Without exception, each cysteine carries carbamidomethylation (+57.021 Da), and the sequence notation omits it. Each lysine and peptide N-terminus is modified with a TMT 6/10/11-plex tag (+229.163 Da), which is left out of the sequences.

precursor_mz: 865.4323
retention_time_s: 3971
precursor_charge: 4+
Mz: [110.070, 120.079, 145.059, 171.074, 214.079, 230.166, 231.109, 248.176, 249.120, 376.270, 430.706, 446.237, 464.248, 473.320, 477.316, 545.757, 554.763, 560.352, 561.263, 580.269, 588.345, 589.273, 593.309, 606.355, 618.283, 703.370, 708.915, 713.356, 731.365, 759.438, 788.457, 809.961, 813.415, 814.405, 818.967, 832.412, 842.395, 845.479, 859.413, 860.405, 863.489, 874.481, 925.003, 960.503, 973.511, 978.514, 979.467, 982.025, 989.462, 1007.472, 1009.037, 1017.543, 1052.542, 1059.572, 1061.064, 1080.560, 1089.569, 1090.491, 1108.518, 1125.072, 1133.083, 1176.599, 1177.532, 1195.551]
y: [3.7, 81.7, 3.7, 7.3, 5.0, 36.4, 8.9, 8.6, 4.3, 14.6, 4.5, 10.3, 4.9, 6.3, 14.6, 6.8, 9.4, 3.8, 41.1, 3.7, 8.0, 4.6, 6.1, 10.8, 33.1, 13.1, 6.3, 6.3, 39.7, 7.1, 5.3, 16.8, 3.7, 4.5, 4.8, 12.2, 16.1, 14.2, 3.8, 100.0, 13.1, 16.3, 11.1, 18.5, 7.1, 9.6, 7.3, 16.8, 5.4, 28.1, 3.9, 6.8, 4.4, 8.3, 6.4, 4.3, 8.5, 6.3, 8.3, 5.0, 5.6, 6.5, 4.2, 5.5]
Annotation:
- 376.270: y(1) +K
- 477.316: y(2) +T
- 606.355: y(3) +E
- 863.489: y(6) +GSL
- 960.503: y(7) +N(-nh3)
- 1059.572: y(8) +V
- 708.915: y(9)(2+) +K
- 759.438: y(10)(2+) +T
- 809.961: y(11)(2+) +T
- 874.481: y(12)(2+) +E
- 925.003: y(13)(2+) +T
- 982.025: y(14)(2+) +N
- 1017.543: y(15)(2+) +A
- 1061.064: y(16)(2+) +S
- 1089.569: y(17)(2+) +G
- 1133.083: y(18)(2+) +S
- 1176.599: y(19)(2+) +S
- 446.237: b(2) +SE
- 588.345: y(3)-H2O
- 788.457: y(5)-H2O
- 845.479: y(6)-H2O
- 973.511: y(14)-NH3(2+)
- 1009.037: y(15)-NH3(2+)
- 1052.542: y(16)-NH3(2+)
- 1080.560: y(17)-H2O(2+)
- 713.356: b(5)-NH3
- 842.395: b(6)-NH3
- 989.462: b(7)-NH3
- 1177.532: b(9)-NH3
- 145.059: internal SG
- 231.109: internal FT-H2O
- 249.120: internal FT
- 560.352: internal TTK
- 120.079: Imm-F
- 230.166: cleaved tag
Proposed peptides:
* SENGLEFTSSGSANTETTKVN(-nh3)GSLETK	0.40
Precursor neutral mass: 3457.700 Da

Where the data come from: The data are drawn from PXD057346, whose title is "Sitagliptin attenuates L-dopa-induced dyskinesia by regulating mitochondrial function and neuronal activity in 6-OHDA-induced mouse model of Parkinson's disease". Biological source: Mus musculus. Sample conditions: run type: fraction series; material: striatum; mixed conditions: vehicle + L-dopa and sitagliptin + L-dopa; fraction: fraction 05. Protein digestion was performed with trypsin. MS/MS on Orbitrap Exploris 240, fragmentation by HCD.